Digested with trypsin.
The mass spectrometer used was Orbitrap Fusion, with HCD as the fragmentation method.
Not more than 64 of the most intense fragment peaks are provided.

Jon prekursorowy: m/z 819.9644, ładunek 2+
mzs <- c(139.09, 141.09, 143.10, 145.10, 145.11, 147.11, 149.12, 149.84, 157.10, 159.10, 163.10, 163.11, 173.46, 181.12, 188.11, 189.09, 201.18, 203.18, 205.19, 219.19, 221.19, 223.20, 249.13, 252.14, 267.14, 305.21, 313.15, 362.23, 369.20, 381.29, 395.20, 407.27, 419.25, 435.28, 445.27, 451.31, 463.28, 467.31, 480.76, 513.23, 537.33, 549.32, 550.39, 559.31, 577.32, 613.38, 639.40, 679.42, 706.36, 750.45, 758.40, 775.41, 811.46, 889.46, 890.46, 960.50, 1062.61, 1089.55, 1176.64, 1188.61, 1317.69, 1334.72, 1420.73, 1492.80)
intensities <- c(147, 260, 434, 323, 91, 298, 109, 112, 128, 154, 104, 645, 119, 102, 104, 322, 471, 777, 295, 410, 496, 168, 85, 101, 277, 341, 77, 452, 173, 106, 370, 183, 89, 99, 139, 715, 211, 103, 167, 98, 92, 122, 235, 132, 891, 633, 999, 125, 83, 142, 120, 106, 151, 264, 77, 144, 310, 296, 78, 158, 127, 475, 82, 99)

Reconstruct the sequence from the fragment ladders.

Neutral mass 1637.914 Da (precursor m/z 819.9644, 2+).

In the y series, reading runs from the C-terminus and begins at water plus a proton (19.018):
y1 451.31: +432.29 = K(+304.21)
y2 550.39: +99.08 = V
y3 679.42: +129.03 = E
y4 750.45: +71.03 = A
y(n) 1062.61: +312.16 = a stretch that the mass alone does not identify
y(n) 1176.64: +114.03 = N
Taking the last y ion from MH+ leaves 462.28 = a mass that would fit A + S, or G + T, after taking off the terminal +304.21

With a proton (1.007) as the starting point, the b ladder from the N-terminus reads:
b1 362.23: +361.22 = G with the terminal +304.21
b2 463.28: +101.05 = T
b3 577.32: +114.04 = N
b5 775.41: +198.09 = a mass that would fit P + T
b6 889.46: +114.05 = N
b7 960.50: +71.04 = A
b8 1089.55: +129.05 = E
b9 1188.61: +99.06 = V
MH+ less water exceeds the last b ion by 432.30, corresponding to K(+304.21)

Putting the steps together: [iTRAQ8plex]-GTN(198.09 Da)NAEVK[iTRAQ8plex]. This is not a full sequence.

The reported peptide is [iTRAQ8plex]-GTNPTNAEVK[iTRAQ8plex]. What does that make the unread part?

The gap of 198.09 is PT, calculated 198.100.
Whole peptide: calculated 1637.920 Da, measured 1637.914.

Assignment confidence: 99%
Ion assignments: y_1 at 451.31 | y_2 at 550.39 | y_3 at 679.42 | y_4 at 750.45 | y_7 at 1062.61 | y_8 at 1176.64 | b_1 at 362.23 | b_2 at 463.28 | b_3 at 577.32 | b_5 at 775.41 | b_6 at 889.46 | b_7 at 960.50 | b_8 at 1089.55 | b_9 at 1188.61 | b_2-H2O at 445.27 | b_3-H2O at 559.31 | b_5-NH3 at 758.40 | a_2 at 435.28 | a_3 at 549.32 | parent-NH3++ at 811.46 | internal TNP at 313.15